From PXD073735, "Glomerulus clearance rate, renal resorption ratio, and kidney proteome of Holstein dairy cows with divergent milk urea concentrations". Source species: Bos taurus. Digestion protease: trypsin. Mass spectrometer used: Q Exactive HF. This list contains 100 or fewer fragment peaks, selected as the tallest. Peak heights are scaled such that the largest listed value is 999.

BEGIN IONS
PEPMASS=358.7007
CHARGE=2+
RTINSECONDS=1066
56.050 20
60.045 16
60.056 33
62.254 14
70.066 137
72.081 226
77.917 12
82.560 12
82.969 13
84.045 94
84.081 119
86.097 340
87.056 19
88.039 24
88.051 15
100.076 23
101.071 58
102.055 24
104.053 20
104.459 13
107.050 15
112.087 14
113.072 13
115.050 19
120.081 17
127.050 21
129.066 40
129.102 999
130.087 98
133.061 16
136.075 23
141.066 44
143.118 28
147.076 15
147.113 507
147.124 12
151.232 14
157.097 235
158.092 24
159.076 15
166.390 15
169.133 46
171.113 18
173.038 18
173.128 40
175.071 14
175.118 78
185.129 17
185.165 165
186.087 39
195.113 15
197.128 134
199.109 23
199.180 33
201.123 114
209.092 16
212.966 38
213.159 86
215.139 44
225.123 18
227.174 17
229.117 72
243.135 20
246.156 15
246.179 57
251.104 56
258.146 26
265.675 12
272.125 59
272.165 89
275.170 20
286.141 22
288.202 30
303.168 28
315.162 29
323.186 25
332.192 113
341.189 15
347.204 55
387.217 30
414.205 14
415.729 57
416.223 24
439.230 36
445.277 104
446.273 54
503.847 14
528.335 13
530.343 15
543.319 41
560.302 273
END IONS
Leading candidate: GVDLGQK 0.90
Intensity explained: 62%
Backbone bonds with an ion: 5 of 6
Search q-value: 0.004
From protein: Ras-related protein Rab-24 (RAB24, E1B771)
Position in protein: 186-192
Species: Bos taurus
Peaks accounted for:
ion	m/z
a_2	129.102
y_1	147.113
L/I immonium	86.097
y_5	560.302
b_2	157.097
V immonium	72.081
K-NH3 immonium	84.081
internal-DL-CO	201.123
y_3	332.192
y_4	445.277
y_1-NH3	130.087
Q-NH3 immonium	84.045
internal-DL	229.117
b_3	272.125
Q immonium	101.071
internal-GQ	186.087
internal-LG-CO	143.118
y_2-NH3	258.146
D immonium	88.039
internal-GQ-CO	158.092
internal-DLG	286.141
y_2	275.170
internal-LG	171.113